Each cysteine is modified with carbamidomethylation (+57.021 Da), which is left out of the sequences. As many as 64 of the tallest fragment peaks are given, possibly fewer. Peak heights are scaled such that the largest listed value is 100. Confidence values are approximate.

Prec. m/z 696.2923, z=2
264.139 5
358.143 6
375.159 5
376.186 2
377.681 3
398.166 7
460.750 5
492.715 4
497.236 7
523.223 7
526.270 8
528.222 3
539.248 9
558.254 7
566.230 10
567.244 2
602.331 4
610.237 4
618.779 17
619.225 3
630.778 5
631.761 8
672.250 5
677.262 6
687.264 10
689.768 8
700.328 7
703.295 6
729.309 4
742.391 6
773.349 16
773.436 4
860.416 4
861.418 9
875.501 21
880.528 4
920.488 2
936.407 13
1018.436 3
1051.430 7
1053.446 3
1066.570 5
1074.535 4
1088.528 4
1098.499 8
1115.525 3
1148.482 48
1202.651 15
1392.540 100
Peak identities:
| m/z | ion |
|---|---|
| 376.186 | y3 |
| 398.166 | internal YAY |
| 539.248 | y4 |
| 566.230 | y9-NH3++ |
| 619.225 | b5 |
| 631.761 | y10++ |
| 672.250 | b6-H2O |
| 773.349 | y6 |
| 936.407 | y7 |
| 1051.430 | y8 |
| 1148.482 | y9 |
Match: ENPDYAYYDNK
ID confidence: near certain
Elemental formula: C62H82N14O23; Calculated monoisotopic mass: 1390.5677 Da; Error: +1.7 ppm; Matched intensity: 28%; Backbone bonds with an ion: 7 of 10; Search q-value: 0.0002; Precursor neutral mass: 1390.570 Da; Residues whose order the peaks leave open: A6-Y7, D9-K11

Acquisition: Biological source: Periconia digitata. Conditions of this sample: strain: Y3 (CNCM I-4278); material: mycelium. Protease for the digest: trypsin. For these measurements the instrument was timsTOF Pro.